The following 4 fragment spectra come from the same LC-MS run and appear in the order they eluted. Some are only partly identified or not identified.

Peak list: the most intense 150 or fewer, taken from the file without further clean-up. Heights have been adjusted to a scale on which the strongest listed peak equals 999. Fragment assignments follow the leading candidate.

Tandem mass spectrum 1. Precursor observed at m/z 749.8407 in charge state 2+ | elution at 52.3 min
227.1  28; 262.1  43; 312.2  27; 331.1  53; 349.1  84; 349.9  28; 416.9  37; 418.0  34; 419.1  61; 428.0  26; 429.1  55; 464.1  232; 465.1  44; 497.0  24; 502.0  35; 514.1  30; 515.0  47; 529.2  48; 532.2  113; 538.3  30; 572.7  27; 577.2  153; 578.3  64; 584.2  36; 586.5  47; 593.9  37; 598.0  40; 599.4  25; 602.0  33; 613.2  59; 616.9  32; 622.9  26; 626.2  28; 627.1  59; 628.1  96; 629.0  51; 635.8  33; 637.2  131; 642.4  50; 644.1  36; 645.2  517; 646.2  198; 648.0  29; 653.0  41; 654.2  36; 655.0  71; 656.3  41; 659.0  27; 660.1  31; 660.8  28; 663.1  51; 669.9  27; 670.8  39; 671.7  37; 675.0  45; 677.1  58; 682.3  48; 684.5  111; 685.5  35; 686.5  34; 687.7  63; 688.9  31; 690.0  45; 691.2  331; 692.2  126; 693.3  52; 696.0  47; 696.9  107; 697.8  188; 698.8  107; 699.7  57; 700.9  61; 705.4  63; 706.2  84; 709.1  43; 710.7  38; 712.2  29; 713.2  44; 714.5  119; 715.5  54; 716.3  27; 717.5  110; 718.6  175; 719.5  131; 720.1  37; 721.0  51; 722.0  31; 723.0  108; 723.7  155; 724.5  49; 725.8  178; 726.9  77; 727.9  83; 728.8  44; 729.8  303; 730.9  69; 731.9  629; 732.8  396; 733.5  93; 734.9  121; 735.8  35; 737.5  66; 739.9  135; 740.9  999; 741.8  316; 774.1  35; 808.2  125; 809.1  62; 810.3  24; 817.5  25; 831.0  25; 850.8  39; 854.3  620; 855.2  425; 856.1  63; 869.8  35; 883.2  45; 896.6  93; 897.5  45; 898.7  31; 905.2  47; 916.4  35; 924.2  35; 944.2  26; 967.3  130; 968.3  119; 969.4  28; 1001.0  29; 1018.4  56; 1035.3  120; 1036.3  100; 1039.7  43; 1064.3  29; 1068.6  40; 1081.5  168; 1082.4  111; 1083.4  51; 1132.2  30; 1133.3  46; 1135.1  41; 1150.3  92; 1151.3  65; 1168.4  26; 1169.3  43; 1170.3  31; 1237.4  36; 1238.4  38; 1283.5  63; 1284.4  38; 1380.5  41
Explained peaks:
ion	m/z
y2	262.1
y3	349.1
y4	464.1
y5	577.2
y6	691.2
y7	854.3
y8	967.3
y9	1081.5
y10	1168.4
y11	1283.5
b6	645.2
b7	808.2
b9	1035.3
b10	1150.3
b11	1237.4
y9-NH3	1064.3
b5-H2O	514.1
b5-NH3	515.0
b6-NH3	628.1
b8-NH3	905.2
b9-NH3	1018.4
b10-NH3	1133.3
b5 or y9-H2O^2	532.2
prec-H2O^2	740.9
y4 isotope	465.1
y5 isotope	578.3
b6-NH3 isotope	629.0
b6 isotope	646.2
y6 isotope	692.2
b7 isotope	809.1
y7 isotope	855.2
b9 isotope	1036.3
y9 isotope	1082.4
b10 isotope	1151.3
y11 isotope	1284.4
Assignment: [Carbamidomethyl]-ASDSNIYNLDSSR
Confidence in the match: 0.50
Lower-ranked matches: none of these (0.50)

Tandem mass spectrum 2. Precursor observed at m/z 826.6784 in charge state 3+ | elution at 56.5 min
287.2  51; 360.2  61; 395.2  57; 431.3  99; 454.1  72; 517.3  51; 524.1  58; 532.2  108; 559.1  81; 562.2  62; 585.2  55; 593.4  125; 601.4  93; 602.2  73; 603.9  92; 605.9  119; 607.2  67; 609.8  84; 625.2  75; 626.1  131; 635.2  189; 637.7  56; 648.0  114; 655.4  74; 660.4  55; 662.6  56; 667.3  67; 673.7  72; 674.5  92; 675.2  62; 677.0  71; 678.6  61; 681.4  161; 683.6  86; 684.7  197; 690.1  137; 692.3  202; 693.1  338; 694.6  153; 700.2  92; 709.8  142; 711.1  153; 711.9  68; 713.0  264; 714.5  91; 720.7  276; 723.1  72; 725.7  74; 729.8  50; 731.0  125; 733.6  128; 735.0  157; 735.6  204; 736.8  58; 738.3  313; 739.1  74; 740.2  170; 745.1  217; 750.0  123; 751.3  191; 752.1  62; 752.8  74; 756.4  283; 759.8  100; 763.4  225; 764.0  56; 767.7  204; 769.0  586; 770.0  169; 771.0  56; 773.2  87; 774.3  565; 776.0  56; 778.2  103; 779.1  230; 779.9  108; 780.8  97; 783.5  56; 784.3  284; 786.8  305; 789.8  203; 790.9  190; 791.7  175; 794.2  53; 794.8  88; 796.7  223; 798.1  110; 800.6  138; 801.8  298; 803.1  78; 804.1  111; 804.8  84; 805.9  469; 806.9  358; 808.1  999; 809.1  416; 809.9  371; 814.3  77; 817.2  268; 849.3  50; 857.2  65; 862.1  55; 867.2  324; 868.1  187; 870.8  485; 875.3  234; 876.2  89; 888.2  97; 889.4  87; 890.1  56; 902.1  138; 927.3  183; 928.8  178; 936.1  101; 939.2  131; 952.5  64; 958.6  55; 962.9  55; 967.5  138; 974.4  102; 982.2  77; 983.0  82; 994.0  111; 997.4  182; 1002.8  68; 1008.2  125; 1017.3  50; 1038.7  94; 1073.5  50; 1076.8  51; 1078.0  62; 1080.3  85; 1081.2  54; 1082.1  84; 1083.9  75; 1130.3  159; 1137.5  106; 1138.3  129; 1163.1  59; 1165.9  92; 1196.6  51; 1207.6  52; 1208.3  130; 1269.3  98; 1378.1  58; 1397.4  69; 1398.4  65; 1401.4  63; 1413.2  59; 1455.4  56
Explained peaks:
ion	m/z
y5	607.2
y6	738.3
y7	867.2
y9	1080.3
y10	1208.3
y11^2	684.7
y13^2	801.8
y15^2	902.1
y16^2	967.5
b6	675.2
b8	875.3
b11	1269.3
b11^2	635.2
b12	1397.4
b13^2	756.4
b14^2	805.9
b15^2	870.8
b16^2	936.1
b18^2	1073.5
b19^2	1137.5
b20^2 or y20-H2O^2	1165.9
y6 isotope	739.1
y7 isotope	868.1
b8 isotope	876.2
y9 isotope	1081.2
b12 isotope	1398.4
Assignment: KEDNGMSLYAC[Carbamidomethyl]QNVEMDC[Carbamidomethyl]QGK picked at isotope +1
Confidence in the match: 0.99
Lower-ranked matches: -
Molecular formula: C98H157N29O38S4

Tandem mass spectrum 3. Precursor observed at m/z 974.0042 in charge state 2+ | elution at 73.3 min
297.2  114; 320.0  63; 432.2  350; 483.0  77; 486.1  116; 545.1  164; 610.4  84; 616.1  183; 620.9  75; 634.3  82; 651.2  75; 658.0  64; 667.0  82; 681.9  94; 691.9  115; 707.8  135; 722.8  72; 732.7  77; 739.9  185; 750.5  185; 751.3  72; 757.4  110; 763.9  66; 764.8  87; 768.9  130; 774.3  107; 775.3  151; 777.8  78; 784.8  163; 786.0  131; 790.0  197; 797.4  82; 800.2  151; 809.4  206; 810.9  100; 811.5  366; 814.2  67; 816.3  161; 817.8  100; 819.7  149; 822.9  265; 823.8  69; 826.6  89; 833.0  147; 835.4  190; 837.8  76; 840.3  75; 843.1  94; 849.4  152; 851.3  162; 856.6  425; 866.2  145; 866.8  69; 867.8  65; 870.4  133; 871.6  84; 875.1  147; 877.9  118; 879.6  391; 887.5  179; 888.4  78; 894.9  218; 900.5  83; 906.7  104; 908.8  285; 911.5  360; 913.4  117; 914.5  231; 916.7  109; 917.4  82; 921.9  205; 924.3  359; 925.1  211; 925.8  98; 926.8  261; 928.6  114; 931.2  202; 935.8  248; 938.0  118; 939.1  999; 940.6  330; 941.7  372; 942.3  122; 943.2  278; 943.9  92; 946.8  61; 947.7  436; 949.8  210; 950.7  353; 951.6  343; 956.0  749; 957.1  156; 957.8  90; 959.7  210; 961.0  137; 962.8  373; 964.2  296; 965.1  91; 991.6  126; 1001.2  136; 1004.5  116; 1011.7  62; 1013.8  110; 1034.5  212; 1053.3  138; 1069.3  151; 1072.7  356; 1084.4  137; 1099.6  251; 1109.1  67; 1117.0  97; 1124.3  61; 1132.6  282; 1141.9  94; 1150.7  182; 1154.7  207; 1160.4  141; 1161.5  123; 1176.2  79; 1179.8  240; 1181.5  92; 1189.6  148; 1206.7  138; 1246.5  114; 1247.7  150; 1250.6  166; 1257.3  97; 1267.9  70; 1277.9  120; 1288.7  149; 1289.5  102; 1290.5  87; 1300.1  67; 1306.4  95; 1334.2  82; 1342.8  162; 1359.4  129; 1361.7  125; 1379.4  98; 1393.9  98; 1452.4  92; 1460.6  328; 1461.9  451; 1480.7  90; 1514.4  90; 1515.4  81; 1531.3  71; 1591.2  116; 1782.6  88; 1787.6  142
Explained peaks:
ion	m/z
y4	432.2
y7	757.4
y8	856.6
y11	1246.5
y13	1460.6
b5	486.1
b11	1189.6
b8-H2O	797.4
Assignment: GGNKETLDC[Carbamidomethyl]DVVLISIGR picked at isotope +1
Confidence in the match: 0.99
Lower-ranked matches: -
Molecular formula: C81H140N24O29S

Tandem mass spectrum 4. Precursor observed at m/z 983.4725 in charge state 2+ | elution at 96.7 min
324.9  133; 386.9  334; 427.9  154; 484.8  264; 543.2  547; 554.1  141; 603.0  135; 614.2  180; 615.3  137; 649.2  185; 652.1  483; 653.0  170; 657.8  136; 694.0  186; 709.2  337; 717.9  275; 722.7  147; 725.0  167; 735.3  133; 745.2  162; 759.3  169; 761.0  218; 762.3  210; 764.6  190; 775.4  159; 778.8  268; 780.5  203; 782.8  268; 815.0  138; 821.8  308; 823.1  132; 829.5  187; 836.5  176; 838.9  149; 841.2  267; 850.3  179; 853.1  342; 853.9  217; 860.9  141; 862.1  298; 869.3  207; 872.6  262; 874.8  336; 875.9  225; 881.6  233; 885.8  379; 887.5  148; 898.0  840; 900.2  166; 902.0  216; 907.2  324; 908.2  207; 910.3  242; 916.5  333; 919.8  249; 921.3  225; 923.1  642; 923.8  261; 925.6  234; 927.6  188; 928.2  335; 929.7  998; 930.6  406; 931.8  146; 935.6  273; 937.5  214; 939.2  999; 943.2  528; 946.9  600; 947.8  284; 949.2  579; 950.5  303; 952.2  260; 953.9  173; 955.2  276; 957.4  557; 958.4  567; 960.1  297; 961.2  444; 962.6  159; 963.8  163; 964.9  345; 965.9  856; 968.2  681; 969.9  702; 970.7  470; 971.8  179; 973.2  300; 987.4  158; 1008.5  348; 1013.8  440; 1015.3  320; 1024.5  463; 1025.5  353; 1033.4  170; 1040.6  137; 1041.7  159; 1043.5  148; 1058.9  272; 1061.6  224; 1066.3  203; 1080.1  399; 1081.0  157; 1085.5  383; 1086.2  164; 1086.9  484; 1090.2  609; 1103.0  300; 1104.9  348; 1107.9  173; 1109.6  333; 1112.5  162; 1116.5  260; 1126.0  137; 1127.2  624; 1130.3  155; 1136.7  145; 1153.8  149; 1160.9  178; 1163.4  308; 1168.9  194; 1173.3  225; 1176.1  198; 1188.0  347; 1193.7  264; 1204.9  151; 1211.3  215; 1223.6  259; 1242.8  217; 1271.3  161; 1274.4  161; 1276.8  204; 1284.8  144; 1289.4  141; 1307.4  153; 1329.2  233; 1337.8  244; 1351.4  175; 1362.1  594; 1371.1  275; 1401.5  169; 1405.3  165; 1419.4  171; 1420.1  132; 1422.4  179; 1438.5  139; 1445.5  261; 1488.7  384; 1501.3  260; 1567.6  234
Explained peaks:
ion	m/z
y5	543.2
y6	614.2
y9	1025.5
y10	1112.5
y17^2	925.6
b6	709.2
Assignment: DIGLFYGSSYFTAPDGVR picked at isotope +1
Confidence in the match: 0.50
Lower-ranked matches: none of these (0.50)

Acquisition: This sample is of Pieris rapae rapae origin. Conditions of this sample: health: wild-caught adult male. Protease for the digest: trypsin. Fragmentation: CID; instrument: Orbitrap Fusion Lumos. Fragment m/z values are accurate only to about 0.5.